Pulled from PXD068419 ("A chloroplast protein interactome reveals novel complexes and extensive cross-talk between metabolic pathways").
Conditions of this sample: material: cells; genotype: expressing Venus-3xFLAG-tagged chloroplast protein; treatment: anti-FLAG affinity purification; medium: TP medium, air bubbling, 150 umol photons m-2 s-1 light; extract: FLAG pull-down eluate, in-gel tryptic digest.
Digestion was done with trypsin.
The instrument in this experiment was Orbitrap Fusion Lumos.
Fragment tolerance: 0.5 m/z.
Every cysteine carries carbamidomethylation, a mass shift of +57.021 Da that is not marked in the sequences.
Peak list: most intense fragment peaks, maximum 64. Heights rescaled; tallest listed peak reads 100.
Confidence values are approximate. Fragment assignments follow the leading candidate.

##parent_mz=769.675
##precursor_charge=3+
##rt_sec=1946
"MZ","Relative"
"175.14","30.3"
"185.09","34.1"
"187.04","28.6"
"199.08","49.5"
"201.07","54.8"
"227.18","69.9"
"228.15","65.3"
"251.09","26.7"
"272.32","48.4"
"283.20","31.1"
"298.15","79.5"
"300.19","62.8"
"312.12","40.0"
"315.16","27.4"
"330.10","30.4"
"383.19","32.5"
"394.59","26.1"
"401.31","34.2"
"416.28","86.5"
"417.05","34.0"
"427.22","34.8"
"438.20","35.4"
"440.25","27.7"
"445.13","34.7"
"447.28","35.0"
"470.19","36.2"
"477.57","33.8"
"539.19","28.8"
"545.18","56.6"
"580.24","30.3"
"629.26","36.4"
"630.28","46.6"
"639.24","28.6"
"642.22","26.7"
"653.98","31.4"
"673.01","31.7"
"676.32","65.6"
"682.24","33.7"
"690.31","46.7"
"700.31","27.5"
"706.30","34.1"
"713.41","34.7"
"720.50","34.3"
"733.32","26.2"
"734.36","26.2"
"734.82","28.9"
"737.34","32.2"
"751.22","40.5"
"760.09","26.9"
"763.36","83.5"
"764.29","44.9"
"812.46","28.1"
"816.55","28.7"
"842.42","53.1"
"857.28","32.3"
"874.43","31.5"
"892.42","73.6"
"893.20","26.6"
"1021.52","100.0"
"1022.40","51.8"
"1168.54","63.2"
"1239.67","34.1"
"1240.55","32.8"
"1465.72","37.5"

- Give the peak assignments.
  175.14: y1, 272.32: y2, 416.28: y4, 545.18: y5, 676.32: y6, 763.36: y7, 892.42: y8, 1021.52: y9, 1168.54: y10, 1239.67: y11, 1465.72: y13, 733.32: y13++, 401.31: b4, 700.31: b7, 842.42: b9, 816.55: b16++, 760.09: y14-H2O++, 383.19: b4-H2O, 764.29: y7 13C, 1022.40: y9 13C, 1240.55: y11 13C

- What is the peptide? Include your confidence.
  - AAEEAVEAAPEAFEESMESGPR [0.99]

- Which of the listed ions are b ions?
  b4, b7, b9 and b16.

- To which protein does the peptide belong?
  Uncharacterized protein (CHLRE_02g084000v5, A8I8A6), residues 32 to 53.

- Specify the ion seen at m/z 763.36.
  That peak, m/z 763.36, is y7: the last 7 residues (SMESGPR), charge 1+.

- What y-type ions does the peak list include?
  y1, y2, y4, y5, y6, y7, y8, y9, y10, y11 and y13.